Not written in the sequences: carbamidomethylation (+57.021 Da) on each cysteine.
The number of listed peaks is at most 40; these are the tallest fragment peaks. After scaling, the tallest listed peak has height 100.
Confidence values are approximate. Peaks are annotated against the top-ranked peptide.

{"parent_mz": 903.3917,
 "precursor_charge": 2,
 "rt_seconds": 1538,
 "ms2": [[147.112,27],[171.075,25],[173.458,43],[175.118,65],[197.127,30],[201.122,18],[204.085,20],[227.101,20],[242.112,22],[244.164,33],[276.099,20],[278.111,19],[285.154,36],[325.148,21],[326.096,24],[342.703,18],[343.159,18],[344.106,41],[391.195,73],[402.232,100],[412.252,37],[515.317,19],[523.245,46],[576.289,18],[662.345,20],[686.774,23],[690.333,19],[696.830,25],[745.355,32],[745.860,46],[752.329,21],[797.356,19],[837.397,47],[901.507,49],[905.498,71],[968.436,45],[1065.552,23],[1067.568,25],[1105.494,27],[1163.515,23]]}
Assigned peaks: 175.118 is y1 | 576.289 is y4 | 690.333 is y5 | 837.397 is y6 | 968.436 is y7 | 1105.494 is y8 | 171.075 is b2-H2O
Peptide: STDPENGHMFNCIQR
Match confidence: 90%
Also possible: none
Modifications: only the fixed ones
Formula: C73H112N24O26S2
Precursor mass error: +3.7 ppm
Bond coverage: 6 of 14
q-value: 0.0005
Measured neutral mass: 1804.769 Da

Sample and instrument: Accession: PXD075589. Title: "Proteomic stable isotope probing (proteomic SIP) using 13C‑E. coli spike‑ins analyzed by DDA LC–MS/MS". Sample details: organism: mouse gut microbiome with Escherichia coli spike-in; material: feces peptides spiked with E. coli peptides; treatment: 13C-labeled E. coli peptide spike-in; dose: 50 atom% 13C. The protease here was trypsin. Peptides were fragmented with HCD and the spectra were recorded on Orbitrap Fusion.